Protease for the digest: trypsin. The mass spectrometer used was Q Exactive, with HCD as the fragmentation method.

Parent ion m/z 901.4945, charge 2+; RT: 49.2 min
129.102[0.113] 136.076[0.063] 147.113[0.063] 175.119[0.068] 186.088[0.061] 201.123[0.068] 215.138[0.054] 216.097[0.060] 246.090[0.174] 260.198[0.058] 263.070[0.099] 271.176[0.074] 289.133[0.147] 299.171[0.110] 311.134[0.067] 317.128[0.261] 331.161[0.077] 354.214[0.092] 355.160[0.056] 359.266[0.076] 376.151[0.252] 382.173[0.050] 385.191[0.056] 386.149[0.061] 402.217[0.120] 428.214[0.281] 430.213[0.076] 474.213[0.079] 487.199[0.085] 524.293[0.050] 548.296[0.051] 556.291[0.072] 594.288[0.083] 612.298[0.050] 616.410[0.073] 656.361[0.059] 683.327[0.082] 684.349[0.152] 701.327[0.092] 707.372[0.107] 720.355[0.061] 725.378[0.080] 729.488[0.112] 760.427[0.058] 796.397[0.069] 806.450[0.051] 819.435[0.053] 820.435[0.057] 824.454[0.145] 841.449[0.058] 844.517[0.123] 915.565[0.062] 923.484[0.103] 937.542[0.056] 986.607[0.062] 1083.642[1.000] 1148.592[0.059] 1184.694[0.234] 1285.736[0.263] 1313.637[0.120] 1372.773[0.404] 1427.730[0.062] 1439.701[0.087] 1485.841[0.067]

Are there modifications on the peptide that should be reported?
No, none to report.

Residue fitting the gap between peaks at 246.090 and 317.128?
That is a gap of 71.038, so it matches alanine (A) (residue mass 71.037).

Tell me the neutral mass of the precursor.
In daltons, 1800.974, from (m/z − 1.00728) × 2.

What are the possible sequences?
MGGALSTTPAADLGSIVIK
Posterior probability: 0.99

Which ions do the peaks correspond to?
129.102 y(1)-H2O
147.113 y(1)
186.088 internal GGA
201.123 internal LS
246.090 b(3)
260.198 y(2)
289.133 a(4)
299.171 internal GGAL
317.128 b(4)
355.160 internal PAAD
359.266 y(3)
402.217 a(5)
430.213 b(5)
616.410 y(6)
701.327 b(8)-H2O
729.488 y(7)
844.517 y(8)
915.565 y(9)
1083.642 y(11)
1184.694 y(12)
1285.736 y(13)
1372.773 y(14)
1485.841 y(15)

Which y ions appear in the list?
y1, y2, y3, y6, y7, y8, y9, y11, y12, y13, y14 and y15.

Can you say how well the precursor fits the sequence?
Calculation gives m/z 901.4900, hence an error of +4.9 ppm.

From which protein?
Acetyl-CoA acetyltransferase (ANACAC_00256, B0M9N4, Anaerostipes caccae), residues 18 to 36.